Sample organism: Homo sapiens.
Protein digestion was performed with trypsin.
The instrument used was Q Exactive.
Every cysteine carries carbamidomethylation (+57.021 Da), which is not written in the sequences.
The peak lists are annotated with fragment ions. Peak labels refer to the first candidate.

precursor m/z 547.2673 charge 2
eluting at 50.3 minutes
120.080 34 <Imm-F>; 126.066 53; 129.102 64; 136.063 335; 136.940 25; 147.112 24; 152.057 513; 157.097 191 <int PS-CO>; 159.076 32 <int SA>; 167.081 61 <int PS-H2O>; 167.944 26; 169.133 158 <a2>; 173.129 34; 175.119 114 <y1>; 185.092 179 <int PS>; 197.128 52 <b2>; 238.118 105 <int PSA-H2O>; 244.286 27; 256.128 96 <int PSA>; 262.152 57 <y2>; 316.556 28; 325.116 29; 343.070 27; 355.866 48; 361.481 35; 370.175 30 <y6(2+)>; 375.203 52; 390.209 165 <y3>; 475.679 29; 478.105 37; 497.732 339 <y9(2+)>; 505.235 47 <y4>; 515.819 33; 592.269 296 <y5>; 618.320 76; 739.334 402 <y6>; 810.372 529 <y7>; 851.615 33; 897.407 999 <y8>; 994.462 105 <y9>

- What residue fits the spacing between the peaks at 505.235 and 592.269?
  That is a gap of 87.034, so it matches serine (S) (residue mass 87.032).

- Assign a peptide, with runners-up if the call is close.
  VPSAFSDQSR (confidence 0.99)